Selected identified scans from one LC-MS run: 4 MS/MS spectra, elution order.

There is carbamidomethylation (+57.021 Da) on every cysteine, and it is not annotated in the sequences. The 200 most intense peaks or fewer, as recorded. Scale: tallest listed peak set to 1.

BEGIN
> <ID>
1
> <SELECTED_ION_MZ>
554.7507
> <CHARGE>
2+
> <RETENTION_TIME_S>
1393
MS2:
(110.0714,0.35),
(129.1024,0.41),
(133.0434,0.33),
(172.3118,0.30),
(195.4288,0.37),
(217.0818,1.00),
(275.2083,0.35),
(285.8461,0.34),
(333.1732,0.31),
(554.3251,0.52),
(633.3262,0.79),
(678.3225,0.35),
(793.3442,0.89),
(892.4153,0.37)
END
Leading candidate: TDVCGEGDKK
How sure: fairly high, 90%
Mods: only the fixed ones | Precursor error: +0.2 ppm
Labelled peaks: 129.1024 (y1-H2O), 133.0434 (imm(C(cam))), 217.0818 (b2), 275.2083 (y2), 633.3262 (y6), 793.3442 (y7), 892.4153 (y8)

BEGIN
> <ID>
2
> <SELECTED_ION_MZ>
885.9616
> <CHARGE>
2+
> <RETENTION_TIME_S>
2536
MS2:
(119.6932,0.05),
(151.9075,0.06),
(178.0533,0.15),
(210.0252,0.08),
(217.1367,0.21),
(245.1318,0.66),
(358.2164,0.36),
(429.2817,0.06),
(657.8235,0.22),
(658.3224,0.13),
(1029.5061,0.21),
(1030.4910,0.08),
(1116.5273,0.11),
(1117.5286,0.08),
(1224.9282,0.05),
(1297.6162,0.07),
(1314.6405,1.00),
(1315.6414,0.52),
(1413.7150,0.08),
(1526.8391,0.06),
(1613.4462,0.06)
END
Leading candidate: MIIVPTSPYSHQELR
How sure: fairly high, 90%
Mods: none | Precursor error: -2.7 ppm
Labelled peaks: 217.1367 (a2), 245.1318 (b2), 358.2164 (b3), 657.8235 (y11++), 658.3224 (y11++ isotope), 1029.5061 (y8), 1116.5273 (y9), 1117.5286 (y9 isotope), 1297.6162 (y11-NH3), 1314.6405 (y11), 1315.6414 (y11 isotope), 1413.7150 (y12)

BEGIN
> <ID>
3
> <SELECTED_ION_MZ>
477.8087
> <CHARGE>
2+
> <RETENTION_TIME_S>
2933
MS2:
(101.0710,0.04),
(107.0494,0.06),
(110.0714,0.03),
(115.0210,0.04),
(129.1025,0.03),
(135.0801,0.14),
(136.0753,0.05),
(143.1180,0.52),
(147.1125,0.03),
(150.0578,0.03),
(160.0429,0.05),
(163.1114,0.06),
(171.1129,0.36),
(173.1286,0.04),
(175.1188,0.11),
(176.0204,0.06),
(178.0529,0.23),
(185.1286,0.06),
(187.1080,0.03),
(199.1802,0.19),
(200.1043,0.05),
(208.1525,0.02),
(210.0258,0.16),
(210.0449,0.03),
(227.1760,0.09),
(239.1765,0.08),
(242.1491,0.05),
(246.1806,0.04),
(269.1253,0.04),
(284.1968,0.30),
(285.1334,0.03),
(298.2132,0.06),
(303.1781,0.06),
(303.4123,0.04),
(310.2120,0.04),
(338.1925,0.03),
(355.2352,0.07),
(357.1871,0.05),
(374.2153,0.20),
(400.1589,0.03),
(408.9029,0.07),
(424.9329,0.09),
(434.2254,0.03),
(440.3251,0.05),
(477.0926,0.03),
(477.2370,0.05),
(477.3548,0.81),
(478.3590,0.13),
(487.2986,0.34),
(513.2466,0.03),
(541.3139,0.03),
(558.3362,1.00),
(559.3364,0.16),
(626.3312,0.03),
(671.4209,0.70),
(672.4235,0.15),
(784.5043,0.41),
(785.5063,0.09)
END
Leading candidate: GILLALAQR
How sure: high, 99%
Mods: none | Precursor error: +0.7 ppm
Labelled peaks: 101.0710 (imm(Q)), 143.1180 (a2), 171.1129 (b2), 175.1188 (y1), 185.1286 (internal-LA), 199.1802 (internal-IL-CO), 200.1043 (internal-AQ), 227.1760 (internal-IL), 284.1968 (b3), 298.2132 (internal-LLA), 303.1781 (y2), 357.1871 (y3-NH3), 374.2153 (y3), 487.2986 (y4), 541.3139 (y5-NH3), 558.3362 (y5), 559.3364 (y5 isotope), 671.4209 (y6), 672.4235 (y6 isotope), 784.5043 (y7), 785.5063 (y7 isotope)

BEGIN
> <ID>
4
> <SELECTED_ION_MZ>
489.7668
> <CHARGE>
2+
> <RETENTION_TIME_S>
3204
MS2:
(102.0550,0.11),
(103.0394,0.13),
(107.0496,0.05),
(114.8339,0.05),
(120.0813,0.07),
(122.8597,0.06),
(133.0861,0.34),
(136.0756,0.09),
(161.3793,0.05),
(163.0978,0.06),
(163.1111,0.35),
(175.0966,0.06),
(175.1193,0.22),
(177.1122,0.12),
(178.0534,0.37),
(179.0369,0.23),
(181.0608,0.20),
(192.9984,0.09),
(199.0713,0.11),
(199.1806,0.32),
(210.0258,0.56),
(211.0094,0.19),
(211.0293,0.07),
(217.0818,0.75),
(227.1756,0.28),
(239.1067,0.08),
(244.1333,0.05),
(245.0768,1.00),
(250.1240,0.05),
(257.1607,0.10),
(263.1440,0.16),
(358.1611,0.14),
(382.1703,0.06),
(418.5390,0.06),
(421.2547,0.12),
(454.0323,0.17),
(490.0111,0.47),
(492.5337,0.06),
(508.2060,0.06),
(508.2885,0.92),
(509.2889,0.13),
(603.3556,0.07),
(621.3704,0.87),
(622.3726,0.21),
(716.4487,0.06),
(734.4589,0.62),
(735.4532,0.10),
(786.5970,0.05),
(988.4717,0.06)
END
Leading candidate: DELLSFVR
How sure: high, 98%
Mods: none | Precursor error: +0.9 ppm
Labelled peaks: 102.0550 (imm(E)), 120.0813 (imm(F)), 175.1193 (y1), 199.1806 (internal-LL-CO), 217.0818 (a2), 227.1756 (internal-LL), 245.0768 (b2), 257.1607 (y2-NH3), 358.1611 (b3), 421.2547 (y3), 508.2885 (y4), 509.2889 (y4 isotope), 603.3556 (y5-H2O), 621.3704 (y5), 622.3726 (y5 isotope), 716.4487 (y6-H2O), 734.4589 (y6)

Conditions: Cleaved with trypsin. Note that the data were acquired on Q Exactive with HCD fragmentation.